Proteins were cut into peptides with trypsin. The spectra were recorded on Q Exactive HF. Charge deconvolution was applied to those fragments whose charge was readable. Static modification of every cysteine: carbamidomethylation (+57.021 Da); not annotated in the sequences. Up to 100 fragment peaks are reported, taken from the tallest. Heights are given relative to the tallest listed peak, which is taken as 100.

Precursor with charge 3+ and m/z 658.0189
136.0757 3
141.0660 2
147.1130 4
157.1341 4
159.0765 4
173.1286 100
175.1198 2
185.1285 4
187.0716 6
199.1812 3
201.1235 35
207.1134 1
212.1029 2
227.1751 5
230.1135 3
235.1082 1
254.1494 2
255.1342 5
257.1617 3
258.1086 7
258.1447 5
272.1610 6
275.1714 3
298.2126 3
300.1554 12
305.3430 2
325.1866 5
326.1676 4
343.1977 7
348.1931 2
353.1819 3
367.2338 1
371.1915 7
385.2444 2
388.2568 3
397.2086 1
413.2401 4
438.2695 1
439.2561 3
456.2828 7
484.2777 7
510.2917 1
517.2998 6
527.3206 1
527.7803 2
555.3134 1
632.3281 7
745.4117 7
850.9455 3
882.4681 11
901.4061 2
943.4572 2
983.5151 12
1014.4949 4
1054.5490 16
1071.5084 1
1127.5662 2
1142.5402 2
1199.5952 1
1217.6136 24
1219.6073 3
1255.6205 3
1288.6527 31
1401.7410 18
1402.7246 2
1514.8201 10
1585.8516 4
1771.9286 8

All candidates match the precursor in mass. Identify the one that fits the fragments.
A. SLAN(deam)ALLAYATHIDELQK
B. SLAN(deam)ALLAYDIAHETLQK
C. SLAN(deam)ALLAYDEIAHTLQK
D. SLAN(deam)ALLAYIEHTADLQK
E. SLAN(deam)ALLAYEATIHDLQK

Best fit: A

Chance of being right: 98%
Labelled peaks: 147.1130 (y1+), 275.1714 (y2+), 388.2568 (y3+), 517.2998 (y4+), 632.3281 (y5+), 745.4117 (y6+), 882.4681 (y7+), 983.5151 (y8+), 1054.5490 (y9+), 527.7803 (y9++), 1217.6136 (y10+), 1288.6527 (y11+), 1401.7410 (y12+), 1514.8201 (y13+), 1585.8516 (y14+), 850.9455 (y15++), 1771.9286 (y16+), 201.1235 (b2+), 272.1610 (b3+), 257.1617 (y2-H2O+), 258.1447 (y2-NH3+), 1199.5952 (y10-H2O+), 254.1494 (b3-H2O+), 173.1286 (a2+), 157.1341 (LA-CO internal), 159.0765 (AN(deam)-CO internal), 185.1285 (LA internal), 187.0716 (AN(deam) internal), 199.1812 (LL-CO internal), 207.1134 (AY-CO internal), 227.1751 (LL internal), 235.1082 (AY internal), 258.1086 (AN(deam)A internal), 298.2126 (ALL internal), 300.1554 (LAN(deam) internal), 348.1931 (LAY internal), 353.1819 (ELQ-H2O internal), 371.1915 (ELQ internal), 413.2401 (N(deam)ALL internal), 136.0757 (Y immonium)